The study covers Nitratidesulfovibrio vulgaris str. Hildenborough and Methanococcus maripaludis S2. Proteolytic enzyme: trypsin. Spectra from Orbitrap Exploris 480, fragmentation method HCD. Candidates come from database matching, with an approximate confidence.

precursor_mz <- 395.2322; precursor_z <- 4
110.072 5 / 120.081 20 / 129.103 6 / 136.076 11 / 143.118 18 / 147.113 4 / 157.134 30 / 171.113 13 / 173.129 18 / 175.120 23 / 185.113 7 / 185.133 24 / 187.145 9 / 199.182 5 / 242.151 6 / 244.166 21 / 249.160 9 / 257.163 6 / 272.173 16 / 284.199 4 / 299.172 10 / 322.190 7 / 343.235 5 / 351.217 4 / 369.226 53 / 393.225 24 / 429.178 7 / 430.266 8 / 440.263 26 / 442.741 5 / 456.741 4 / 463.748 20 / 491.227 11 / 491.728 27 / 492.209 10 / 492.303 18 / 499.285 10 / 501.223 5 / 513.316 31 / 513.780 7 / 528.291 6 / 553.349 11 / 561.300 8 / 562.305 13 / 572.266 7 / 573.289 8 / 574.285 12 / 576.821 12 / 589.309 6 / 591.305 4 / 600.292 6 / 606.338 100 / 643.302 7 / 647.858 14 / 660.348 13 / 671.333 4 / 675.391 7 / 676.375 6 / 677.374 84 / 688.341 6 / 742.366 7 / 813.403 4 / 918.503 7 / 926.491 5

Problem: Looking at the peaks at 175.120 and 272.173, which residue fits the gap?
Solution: The separation is 97.053, consistent with proline (P) at residue mass 97.053.

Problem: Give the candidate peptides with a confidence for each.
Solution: LGLAAPHHEVLAPPR [0.99]

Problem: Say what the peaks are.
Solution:
- y3, 369.226
- y4, 440.263
- y1, 175.120
- b9²⁺, 463.748
- a2, 143.118
- y2, 272.173
- y12²⁺, 647.858
- b2, 171.113
- y10²⁺, 576.821
- y5, 553.349
- y3²⁺, 185.113
- int PHHEV, 600.292
- int GLA, 242.151
- y9²⁺, 528.291
- b9, 926.491
- int PHHE, 501.223
- Imm-H, 110.072
- b3, 284.199
- y3-H2O, 351.217
Apparently also in the isolation window: IANVAFR, charge 2, m/z 395.73; its peaks: b3 299.172, y2 322.190, y3 393.225, y5 606.338, y6 677.374